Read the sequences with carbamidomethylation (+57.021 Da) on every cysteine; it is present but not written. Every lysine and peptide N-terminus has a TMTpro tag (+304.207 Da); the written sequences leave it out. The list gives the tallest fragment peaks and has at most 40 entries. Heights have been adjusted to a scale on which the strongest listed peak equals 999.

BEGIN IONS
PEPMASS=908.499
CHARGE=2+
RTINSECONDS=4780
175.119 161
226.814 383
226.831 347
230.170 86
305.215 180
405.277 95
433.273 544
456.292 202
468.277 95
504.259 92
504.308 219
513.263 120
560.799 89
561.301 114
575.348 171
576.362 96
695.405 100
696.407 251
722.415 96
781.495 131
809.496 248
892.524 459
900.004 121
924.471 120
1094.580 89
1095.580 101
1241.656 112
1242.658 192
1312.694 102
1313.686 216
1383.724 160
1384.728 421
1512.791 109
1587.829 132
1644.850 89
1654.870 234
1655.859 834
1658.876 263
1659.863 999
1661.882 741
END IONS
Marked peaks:
y1: 175.12
y8: 892.52
y10: 1094.58
y11: 1241.66
y12: 1312.69
y13: 1383.72
b1: 433.27
b2: 504.31
b3: 575.35
b4: 722.42
b6: 924.47
b10: 1384.73
a1: 405.28
intact tag: 305.22
y10 M+1: 1095.58
Likeliest peptide: QAAFSDTIFVVGTR, confident, 99%
Mods: only the fixed ones; Elemental formula: C76[13C]7H131N19[15N]2O24; Calculated monoisotopic mass: 1814.9851 Da; Share of listed intensity explained: 33%; Bonds covered: 7 of 13; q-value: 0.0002; Measured neutral mass: 1814.983 Da; Order taken from the database: S5-D6, T7-V10, V11-T13

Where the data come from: The proteins were cleaved with trypsin. Which instrument? Orbitrap Fusion Lumos.